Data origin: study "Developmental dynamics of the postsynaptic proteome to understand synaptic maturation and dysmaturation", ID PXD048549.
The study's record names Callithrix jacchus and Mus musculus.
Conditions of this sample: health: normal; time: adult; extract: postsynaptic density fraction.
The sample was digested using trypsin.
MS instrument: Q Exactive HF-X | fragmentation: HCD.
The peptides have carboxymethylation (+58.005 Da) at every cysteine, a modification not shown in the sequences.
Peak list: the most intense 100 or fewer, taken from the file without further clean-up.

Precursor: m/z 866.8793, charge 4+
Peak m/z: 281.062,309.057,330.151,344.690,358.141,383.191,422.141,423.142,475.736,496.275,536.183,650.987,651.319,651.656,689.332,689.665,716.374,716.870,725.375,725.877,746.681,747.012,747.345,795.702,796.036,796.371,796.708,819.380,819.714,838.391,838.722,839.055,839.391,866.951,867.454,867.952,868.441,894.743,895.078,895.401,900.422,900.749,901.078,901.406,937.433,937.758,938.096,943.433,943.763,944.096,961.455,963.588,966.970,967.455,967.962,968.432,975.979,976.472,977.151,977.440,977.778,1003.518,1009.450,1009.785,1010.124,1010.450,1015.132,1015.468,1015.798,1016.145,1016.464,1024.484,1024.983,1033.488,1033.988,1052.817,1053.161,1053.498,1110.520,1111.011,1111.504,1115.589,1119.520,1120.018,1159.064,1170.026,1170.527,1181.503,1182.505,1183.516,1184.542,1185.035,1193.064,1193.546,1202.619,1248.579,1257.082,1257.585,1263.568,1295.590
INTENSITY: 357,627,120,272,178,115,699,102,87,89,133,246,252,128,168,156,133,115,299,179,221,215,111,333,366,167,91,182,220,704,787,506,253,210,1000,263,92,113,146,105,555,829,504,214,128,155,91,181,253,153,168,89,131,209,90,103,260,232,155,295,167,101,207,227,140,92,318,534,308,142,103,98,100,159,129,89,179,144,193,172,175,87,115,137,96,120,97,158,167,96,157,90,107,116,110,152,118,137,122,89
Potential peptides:
  M(ox)CINTEWGAFGDDGSLEDIRTEFDRELDR 0.50
  M(ox)CINTEWGAFGDDGSLEDIRTEFDREIDR 0.50
Peak assignments for the first candidate:
900.749  y23³⁺ iso1
838.722  y22³⁺ iso1
838.391  y22³⁺
422.141  b3
309.057  b2
900.422  y23³⁺
1015.468  y26³⁺ iso1
839.055  y22³⁺ iso2
901.078  y23³⁺ iso2
796.036  y20³⁺ iso1
281.062  a2
795.702  y20³⁺
1015.132  y26³⁺
1015.798  y26³⁺ iso2
725.375  y11²⁺
344.690  y5²⁺
975.979  y16²⁺
943.763  y24³⁺ iso1
839.391  y22³⁺ iso3
651.319  y16³⁺ iso1
650.987  y16³⁺
976.472  y16²⁺ iso1
746.681  y19³⁺
819.714  y21³⁺ iso1
747.012  y19³⁺ iso1
901.406  y23³⁺ iso3
967.455  y16-NH3²⁺
1110.520  y19-H2O²⁺
819.380  y21³⁺
943.433  y24³⁺
725.877  y11²⁺ iso1
358.141  b3-CH4SO
689.332  y17³⁺
796.371  y20³⁺ iso2
1033.488  y17²⁺
1184.542  y20-NH3²⁺
689.665  y17³⁺ iso1
944.096  y24³⁺ iso2
1248.579  y22-NH3²⁺
1257.585  y22²⁺ iso1
1120.018  y19²⁺ iso1
536.183  b4
716.374  y11-H2O²⁺
966.970  y16-H2O²⁺
1033.988  y17²⁺ iso1
651.656  y16³⁺ iso2
1257.082  y22²⁺
716.870  y11-H2O²⁺ iso1
1119.520  y19²⁺
747.345  y19³⁺ iso2
1193.064  y20²⁺
423.142  b3 iso1
1024.983  y17-H2O²⁺ iso1
1024.484  y17-H2O²⁺
796.708  y20³⁺ iso3
1185.035  y20-NH3²⁺ iso1
967.962  y16-NH3²⁺ iso1
1052.817  y27³⁺
475.736  y7²⁺